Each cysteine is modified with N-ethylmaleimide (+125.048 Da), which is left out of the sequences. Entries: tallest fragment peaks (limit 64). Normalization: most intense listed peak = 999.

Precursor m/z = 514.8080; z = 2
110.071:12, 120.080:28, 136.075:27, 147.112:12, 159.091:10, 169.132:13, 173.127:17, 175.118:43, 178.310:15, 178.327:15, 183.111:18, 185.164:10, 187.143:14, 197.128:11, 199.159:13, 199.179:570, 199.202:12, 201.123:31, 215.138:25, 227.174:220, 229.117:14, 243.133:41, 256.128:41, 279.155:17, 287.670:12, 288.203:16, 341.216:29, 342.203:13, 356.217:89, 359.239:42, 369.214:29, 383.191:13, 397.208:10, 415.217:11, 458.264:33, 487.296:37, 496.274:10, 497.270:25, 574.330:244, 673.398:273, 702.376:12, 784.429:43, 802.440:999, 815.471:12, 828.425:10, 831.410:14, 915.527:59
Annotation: 175.118 is y1; 199.179 is a2; 201.123 is EV-CO internal; 215.138 is IE-CO internal; 227.174 is b2; 229.117 is EV internal; 243.133 is IE internal; 279.155 is y5-NH3^2; 287.670 is y5^2; 288.203 is y2; 342.203 is IEV internal; 356.217 is b3; 359.239 is y3; 458.264 is y8^2; 487.296 is y4; 574.330 is y5; 673.398 is y6; 784.429 is y7-H2O; 802.440 is y7; 915.527 is y8
Hits:
  LIEVSQALR (confidence 99%)
Theoretical neutral mass: 1027.6026 Da | Precursor error: -1.1 ppm | Matched intensity: 86% | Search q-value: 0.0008 | Neutral mass: 1027.601 Da

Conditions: The study's record names Yarrowia lipolytica and Rhodotorula toruloides. Sample conditions: strain: IFO0880; material: cells; method: label-free data-dependent acquisition, Orbitrap Fusion Lumos. The digest was prepared with trypsin. Fragmentation was carried out by HCD.